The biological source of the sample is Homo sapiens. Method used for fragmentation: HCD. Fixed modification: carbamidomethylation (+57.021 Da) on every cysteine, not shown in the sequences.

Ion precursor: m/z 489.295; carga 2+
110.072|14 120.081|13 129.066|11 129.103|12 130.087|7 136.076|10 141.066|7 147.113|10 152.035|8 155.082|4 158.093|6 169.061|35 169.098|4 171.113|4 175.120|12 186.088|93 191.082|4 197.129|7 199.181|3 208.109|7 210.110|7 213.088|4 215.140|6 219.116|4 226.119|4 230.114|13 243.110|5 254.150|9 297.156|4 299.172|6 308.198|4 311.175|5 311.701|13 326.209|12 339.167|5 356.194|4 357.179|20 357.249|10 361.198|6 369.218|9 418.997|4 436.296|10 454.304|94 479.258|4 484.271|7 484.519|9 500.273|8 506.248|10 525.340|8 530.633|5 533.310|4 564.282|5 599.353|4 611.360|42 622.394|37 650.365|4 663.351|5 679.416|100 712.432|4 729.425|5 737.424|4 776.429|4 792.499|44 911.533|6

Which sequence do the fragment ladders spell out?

Precursor (2+) at m/z 489.295: neutral mass 976.575 Da.

Beginning at water plus a proton (19.018), read the y ions from the C-terminus:
y1 147.113: +128.095 = K
y3 357.249: +210.136 = possibly L/I + P (order not shown)
y4 454.304: +97.055 = P
y5 525.340: +71.036 = A
y6 622.394: +97.054 = P
y7 679.416: +57.022 = G
y8 792.499: +113.083 = L/I
Remainder from the last y ion to MH+: 185.08 = possibly A + N, or G + Q (order not shown)

b-ion series, N-terminus onward, starting at 1.007 (a proton):
b2 186.088: +185.081 = possibly A + N, or G + Q (order not shown)
b3 299.172: +113.084 = L/I
b4 356.194: +57.022 = G

That gives {185.081}LGPAP{210.136}K; these steps do not settle the rest. Any L could be I.

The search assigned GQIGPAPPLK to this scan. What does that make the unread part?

185.081 = GQ (calculated 185.080)
210.136 = PL (calculated 210.137)
Peptide mass: 976.571 Da (calculated).

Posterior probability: 99%
Peak identities: y1 at 147.113 | y3 at 357.249 | y4 at 454.304 | y5 at 525.340 | y6 at 622.394 | y6++ at 311.701 | y7 at 679.416 | y8 at 792.499 | b2 at 186.088 | b3 at 299.172 | b4 at 356.194 | y1-H2O at 129.103 | y1-NH3 at 130.087 | y4-H2O at 436.296 | b2-NH3 at 169.061 | b4-NH3 at 339.167 | a2 at 158.093 | int(GP) at 155.082 | int(PA) at 169.098 | int(IG) at 171.113 | int(GPA) at 226.119 | int(PPL) at 308.198